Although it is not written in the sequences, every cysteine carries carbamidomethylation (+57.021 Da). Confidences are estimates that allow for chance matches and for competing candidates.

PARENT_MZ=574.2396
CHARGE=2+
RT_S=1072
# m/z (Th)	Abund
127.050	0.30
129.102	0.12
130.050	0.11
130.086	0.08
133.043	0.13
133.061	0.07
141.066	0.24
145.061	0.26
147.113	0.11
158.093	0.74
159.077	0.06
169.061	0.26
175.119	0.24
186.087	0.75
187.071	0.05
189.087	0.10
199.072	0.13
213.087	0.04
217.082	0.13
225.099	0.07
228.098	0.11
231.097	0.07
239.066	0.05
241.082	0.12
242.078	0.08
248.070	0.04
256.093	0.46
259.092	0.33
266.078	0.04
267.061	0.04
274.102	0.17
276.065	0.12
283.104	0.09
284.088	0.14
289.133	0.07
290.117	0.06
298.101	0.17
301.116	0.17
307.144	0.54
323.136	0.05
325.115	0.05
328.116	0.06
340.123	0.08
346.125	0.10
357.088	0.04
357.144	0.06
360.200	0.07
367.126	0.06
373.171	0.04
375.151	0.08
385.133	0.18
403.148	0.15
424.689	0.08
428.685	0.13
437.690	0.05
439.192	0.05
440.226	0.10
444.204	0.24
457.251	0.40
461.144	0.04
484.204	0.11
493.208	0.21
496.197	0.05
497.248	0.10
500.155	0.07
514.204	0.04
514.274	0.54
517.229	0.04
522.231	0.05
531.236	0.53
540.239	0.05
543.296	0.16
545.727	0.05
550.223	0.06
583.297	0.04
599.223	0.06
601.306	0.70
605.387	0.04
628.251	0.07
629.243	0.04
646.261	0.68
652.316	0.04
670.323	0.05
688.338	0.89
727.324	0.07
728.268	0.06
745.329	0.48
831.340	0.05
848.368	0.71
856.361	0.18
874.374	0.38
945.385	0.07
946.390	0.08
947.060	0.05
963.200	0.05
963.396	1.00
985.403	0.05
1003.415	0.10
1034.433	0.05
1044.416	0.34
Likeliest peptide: GSEEVDSHCK
Confidence in the match: secure
Modified residues: only the fixed ones
Monoisotopic mass: 1146.4612 Da
Error: +3.0 ppm
Share of listed intensity explained: 37%
Cleavages seen: 9 of 9
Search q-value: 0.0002
Source protein: Ribosomal biogenesis protein LAS1L (LAS1L, Q9Y4W2)
Residues: 248-257
Protein's organism: Homo sapiens
Observed mass: 1146.465 Da
Ion assignments: [(127.050, "b2-18"), (129.102, "y1-18"), (130.086, "y1-17"), (133.043, "imm. C(cam)"), (145.061, "b2"), (147.113, "y1"), (256.093, "b3-18"), (274.102, "b3"), (289.133, "y2-18"), (290.117, "y2-17"), (307.144, "y2"), (328.116, "int(SEE-18)"), (340.123, "int(DSH)"), (346.125, "int(SEE)"), (373.171, "y6(2+)"), (375.151, "a4"), (385.133, "b4-18"), (403.148, "b4"), (428.685, "y7-18(2+)"), (437.690, "y7(2+)"), (439.192, "int(VDSH)"), (444.204, "y3"), (484.204, "b5-18"), (493.208, "y8-18(2+)"), (500.155, "int(DSHC)"), (514.204, "y4-17"), (531.236, "y4"), (545.727, "y9(2+)"), (628.251, "y5-18"), (646.261, "y5"), (727.324, "y6-18"), (745.329, "y6"), (856.361, "y7-18"), (874.374, "y7"), (985.403, "y8-18"), (1003.415, "y8")]

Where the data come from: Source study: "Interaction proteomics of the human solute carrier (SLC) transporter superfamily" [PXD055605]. The biological material was derived from Homo sapiens. Experimental condition: strain: HEK 293 Jump In T-REx; material: cells; genotype: overexpression of strep-HA-tagged SLC15A3; treatment: doxycycline induction; dose: 1 µg/mL doxycycline; time: 24 h induction; medium: high-glucose DMEM with 10% FBS; extract: StrepTactin affinity purification. The digest was prepared with trypsin. Tandem mass spectra were obtained on Q Exactive by means of HCD fragmentation.